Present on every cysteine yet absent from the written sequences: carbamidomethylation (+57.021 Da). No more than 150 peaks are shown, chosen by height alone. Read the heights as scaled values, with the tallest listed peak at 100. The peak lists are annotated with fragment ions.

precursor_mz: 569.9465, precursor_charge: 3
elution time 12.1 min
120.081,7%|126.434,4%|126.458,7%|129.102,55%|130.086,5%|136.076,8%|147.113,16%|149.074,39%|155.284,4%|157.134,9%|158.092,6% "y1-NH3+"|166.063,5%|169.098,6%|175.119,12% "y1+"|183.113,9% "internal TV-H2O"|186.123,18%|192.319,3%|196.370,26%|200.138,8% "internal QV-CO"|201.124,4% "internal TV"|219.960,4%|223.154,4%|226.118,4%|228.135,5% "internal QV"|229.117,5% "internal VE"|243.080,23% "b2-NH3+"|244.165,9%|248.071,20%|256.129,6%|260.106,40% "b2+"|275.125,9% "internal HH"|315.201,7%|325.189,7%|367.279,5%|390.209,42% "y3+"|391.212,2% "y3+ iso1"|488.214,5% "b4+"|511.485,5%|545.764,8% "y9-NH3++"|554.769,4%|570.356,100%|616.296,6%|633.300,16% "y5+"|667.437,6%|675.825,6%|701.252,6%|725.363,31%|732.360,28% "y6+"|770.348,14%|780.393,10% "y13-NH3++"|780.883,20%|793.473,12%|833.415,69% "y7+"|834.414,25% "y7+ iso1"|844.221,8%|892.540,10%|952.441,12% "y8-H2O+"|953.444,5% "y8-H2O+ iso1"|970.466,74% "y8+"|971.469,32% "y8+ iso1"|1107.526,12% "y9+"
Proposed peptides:
#1 MQVEIHHTVQDTNR (secure)
PTMs: none; Formula: C70H114N24O24S; Calculated mass: 1706.8159 Da; Mass error: +1.1 ppm; Share of listed intensity explained: 48%; Backbone bonds with an ion: 9 of 13; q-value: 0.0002; Protein match: Protein kinase domain-containing protein (SMACR_06699, A0A8S8ZV23); Organism: Sordaria macrospora; Neutral mass: 1706.818 Da; Residues whose order the peaks leave open: M1-Q2, V3-E4, Q10-D11, T12-N13

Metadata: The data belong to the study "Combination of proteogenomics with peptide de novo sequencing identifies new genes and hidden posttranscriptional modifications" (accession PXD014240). Sampled organism(s): Sordaria macrospora. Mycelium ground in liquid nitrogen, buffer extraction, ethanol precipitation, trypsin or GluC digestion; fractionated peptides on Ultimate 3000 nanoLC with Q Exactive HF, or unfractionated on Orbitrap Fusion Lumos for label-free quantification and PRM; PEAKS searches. Experimental condition: strain: R19027 (wild type); genotype: wild type; genome: PRJNA391581; material: mycelium; time: 7 days; medium: BMM liquid medium; method: trypsin digestion, pH 8. For digestion, trypsin was used.